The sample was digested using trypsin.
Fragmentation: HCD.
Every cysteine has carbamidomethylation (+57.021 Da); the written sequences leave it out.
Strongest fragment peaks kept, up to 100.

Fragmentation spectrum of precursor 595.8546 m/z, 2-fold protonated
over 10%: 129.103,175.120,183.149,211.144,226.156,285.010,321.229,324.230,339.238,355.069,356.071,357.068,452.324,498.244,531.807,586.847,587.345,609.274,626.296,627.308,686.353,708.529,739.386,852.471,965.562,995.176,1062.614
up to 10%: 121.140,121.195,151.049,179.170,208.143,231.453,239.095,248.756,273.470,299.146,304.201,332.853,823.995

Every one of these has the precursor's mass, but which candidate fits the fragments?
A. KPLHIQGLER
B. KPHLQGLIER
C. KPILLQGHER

C, namely KPILLQGHER.

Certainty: 99%
Annotation:
175.120  y1+
498.244  y4+
626.296  y5+
739.386  y6+
852.471  y7+
965.562  y8+
1062.614  y9+
531.807  y9++
226.156  b2+
339.238  b3+
452.324  b4+
609.274  y5-NH3+
208.143  b2-H2O+
321.229  b3-H2O+
586.847  p-H2O++
587.345  p-NH3++
183.149  internal PI-CO
211.144  internal PI
324.230  internal PIL